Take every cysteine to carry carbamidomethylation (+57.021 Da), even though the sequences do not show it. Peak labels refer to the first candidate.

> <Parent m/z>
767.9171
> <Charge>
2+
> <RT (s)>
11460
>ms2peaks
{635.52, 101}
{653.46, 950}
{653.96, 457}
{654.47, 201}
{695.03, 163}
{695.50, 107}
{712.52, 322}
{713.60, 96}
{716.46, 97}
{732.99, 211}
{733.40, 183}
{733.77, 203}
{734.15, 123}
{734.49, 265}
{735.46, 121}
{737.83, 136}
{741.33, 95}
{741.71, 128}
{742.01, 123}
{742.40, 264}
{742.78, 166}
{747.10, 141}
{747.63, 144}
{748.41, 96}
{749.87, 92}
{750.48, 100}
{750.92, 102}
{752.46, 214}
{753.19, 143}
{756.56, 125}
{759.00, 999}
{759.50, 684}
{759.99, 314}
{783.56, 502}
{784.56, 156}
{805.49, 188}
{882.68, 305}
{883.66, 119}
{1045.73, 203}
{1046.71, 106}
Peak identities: b6 or y12 2+ 653.46, y7 712.52, y7 13C 713.60, b7-H2O 734.49, b7-H2O 13C 735.46, b7 752.46, p-H2O 2+ 759.00, y8 783.56, y8 13C 784.56, b8-H2O 805.49, y9 882.68, y9 13C 883.66, y10 1045.73, y10 13C 1046.71
Top candidate: AGTPYYVAPQVLAGK
Confidence: 90%
Modifications: none; Chemical formula: C72H111N17O20; Precursor mass error: +0.3 ppm; Share of listed intensity explained: 49%; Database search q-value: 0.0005

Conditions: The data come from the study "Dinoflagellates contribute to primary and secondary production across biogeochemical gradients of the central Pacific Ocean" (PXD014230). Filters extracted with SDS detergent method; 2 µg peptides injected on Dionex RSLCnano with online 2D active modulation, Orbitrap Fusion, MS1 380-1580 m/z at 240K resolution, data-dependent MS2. Conditions of this sample: organism: marine plankton community; material: particulate biomass on filter; setting: 300 m depth; station: 5. The peptides result from digestion with trypsin. Which instrument? Orbitrap Fusion. Fragment m/z values are accurate only to about 0.5.